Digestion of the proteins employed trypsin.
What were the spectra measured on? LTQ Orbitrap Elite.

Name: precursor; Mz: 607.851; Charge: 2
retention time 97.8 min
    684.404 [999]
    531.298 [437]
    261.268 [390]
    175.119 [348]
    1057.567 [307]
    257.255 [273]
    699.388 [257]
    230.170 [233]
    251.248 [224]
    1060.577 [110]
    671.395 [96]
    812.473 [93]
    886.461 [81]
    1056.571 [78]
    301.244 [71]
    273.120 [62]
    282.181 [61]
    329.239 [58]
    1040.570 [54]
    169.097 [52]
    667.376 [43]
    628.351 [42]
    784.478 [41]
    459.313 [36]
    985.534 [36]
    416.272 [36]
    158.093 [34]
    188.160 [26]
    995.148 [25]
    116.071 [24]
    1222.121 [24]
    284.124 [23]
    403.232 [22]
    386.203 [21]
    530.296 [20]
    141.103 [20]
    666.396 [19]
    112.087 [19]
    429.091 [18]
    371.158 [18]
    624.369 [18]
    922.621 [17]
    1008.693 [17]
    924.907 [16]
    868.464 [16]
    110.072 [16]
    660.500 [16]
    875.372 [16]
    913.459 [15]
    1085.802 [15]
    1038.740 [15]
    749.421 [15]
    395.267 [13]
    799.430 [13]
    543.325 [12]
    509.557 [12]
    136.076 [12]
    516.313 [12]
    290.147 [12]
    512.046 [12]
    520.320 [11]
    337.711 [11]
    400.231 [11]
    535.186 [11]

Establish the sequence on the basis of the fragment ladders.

Precursor m/z 607.851 at 2+ works out to 1213.687 Da neutral mass.

Series: y; read from: C-terminus; start: water plus a proton (19.018):
y1 175.119: +156.101 = R
y2 290.147: +115.028 = D
y3 403.232: +113.085 = L/I
y4 516.313: +113.081 = L/I
y6 684.404: +168.091 = possibly A + P
y7 799.430: +115.026 = D
y8 886.461: +87.031 = S
Going from the last y ion to the whole peptide (MH+): 328.23 = V with the terminal +229.16

b ladder from the N-terminus, baseline proton = 1.007:
b1 329.239: +328.232 = V with the terminal +229.16
b2 416.272: +87.033 = S
b3 531.298: +115.026 = D
b4 628.351: +97.053 = P
b5 699.388: +71.037 = A
b6 812.473: +113.085 = L/I
Mass difference, last b ion to MH+ minus H2O: 384.21 = a gap, not read here

The spectrum is assigned to [TMT6plex]-VSDPAILDR, calculated mass 1213.687 Da. The steps do not tell L from I, so the letters chosen there are not shown by the ladders.

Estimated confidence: 99%
Interpreted peaks: 175.12 = y1, 290.15 = y2, 403.23 = y3, 516.31 = y4, 684.40 = y6, 799.43 = y7, 886.46 = y8, 329.24 = b1, 416.27 = b2, 531.30 = b3, 628.35 = b4, 699.39 = b5, 812.47 = b6, 158.09 = y1-NH3, 273.12 = y2-NH3, 386.20 = y3-NH3, 666.40 = y6-H2O, 667.38 = y6-NH3, 301.24 = a1, 671.40 = a5, 784.48 = a6, 141.10 = internal PA-CO, 169.10 = internal PA, 282.18 = internal PAI, 284.12 = internal DPA, 371.16 = internal SDPA, 395.27 = internal PAIL, 112.09 = R-NH3 immonium, 230.17 = intact tag